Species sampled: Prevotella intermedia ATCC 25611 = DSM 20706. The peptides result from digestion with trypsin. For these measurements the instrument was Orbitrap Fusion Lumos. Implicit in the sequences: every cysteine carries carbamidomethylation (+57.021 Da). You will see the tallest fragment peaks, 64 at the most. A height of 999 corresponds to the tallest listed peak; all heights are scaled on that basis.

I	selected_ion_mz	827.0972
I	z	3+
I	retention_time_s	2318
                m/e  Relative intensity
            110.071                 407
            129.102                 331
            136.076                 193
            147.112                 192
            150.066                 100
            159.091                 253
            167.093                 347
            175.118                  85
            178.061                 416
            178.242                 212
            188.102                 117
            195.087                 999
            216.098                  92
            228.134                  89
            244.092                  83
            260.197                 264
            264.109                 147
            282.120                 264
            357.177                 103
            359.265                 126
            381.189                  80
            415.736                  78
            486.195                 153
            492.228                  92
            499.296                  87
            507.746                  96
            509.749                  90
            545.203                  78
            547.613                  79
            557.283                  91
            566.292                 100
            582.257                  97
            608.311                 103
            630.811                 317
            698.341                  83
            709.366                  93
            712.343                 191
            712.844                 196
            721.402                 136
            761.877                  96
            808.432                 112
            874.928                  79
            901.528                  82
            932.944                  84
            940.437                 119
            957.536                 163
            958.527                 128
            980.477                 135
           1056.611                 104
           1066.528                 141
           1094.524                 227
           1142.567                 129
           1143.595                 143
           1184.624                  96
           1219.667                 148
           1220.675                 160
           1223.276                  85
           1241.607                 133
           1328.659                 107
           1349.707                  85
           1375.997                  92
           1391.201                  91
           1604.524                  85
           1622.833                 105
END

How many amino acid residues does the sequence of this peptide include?
Length: 21 residues.

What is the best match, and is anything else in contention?
GHSVVQLHCLEYVNQNELVLK
Chance of being right: 0.99

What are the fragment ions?
| m/z | ion |
|---|---|
| 147.112 | y1 +K |
| 260.197 | y2 +L |
| 359.265 | y3 +V |
| 957.536 | y8 |
| 1056.611 | y9 +V |
| 1219.667 | y10 +Y |
| 195.087 | b2 +GH |
| 282.120 | b3 +S |
| 381.189 | b4 +V |
| 608.311 | b6 +VQ |
| 721.402 | b7 +L |
| 509.749 | b9++ +HC |
| 566.292 | b10++ +L |
| 630.811 | b11++ +E |
| 712.343 | b12++ +Y |
| 761.877 | b13++ +V |
| 129.102 | y1-H2O |
| 264.109 | b3-H2O |
| 557.283 | b10-H2O++ |
| 167.093 | a2 |
| 216.098 | int(NE-CO) |
| 228.134 | int(VQ) |
| 244.092 | int(NE) |
| 357.177 | int(NEL) |
| 486.195 | int(NQNE) |
| 110.071 | imm(H) |
| 136.076 | imm(Y) |
| 712.844 | b12++ iso1 |
| 1220.675 | y10 iso1 |

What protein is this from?
Lipocalin-like domain-containing protein (CTM50_11430, A0A246ESX7), residues 129 to 149; it is shared, with other genes numbering 4.

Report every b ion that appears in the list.
b2, b3, b4, b6, b7, b9, b10, b11, b12 and b13.

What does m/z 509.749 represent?
At m/z 509.749: b9++, corresponding to the first 9 residues (GHSVVQLHC), charge 2+.

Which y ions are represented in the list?
y1, y2, y3, y8, y9 and y10.